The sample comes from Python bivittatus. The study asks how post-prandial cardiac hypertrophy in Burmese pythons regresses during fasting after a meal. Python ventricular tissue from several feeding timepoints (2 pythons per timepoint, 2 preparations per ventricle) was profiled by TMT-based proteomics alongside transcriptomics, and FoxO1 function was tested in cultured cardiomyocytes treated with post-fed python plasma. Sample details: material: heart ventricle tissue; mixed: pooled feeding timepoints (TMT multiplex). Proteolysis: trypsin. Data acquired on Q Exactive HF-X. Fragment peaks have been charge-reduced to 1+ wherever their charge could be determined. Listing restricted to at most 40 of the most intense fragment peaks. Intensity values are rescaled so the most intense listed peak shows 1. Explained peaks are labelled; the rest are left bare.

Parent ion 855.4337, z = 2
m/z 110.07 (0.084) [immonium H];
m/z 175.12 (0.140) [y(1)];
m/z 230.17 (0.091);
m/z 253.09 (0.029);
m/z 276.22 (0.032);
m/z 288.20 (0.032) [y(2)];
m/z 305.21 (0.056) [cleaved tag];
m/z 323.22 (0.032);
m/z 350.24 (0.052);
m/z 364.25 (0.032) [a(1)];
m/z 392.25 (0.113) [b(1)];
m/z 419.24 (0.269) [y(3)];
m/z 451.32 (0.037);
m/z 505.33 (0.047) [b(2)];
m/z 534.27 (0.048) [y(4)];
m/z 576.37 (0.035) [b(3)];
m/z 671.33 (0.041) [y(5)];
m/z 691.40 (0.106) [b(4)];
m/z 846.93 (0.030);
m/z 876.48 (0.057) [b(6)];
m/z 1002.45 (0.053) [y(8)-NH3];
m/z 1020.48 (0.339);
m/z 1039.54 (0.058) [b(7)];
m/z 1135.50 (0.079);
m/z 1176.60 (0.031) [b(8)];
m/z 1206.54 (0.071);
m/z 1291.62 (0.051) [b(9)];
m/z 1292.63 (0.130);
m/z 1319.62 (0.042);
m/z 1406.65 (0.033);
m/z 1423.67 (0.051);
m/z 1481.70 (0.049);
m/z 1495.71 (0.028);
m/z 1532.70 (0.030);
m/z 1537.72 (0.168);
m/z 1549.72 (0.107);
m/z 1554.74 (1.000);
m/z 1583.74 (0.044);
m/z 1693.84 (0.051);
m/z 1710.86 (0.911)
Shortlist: {"[TMTpro]-SIADNAYHDMLR": "near certain"}
Formula: C67[13C]7H117N19[15N]2O23S
Monoisotopic mass: 1708.8527 Da
Error: +0.1 ppm
Intensity explained: 27%
Bonds covered: 10 of 11
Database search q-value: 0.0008
Protein match: Myosin heavy chain, cardiac muscle isoform isoform X3 (LOC103050634, A0A9F2QWV4)
Measured neutral mass: 1708.853 Da
Termini: one end was not made by the enzyme
Stretches of unproven order: N5-A6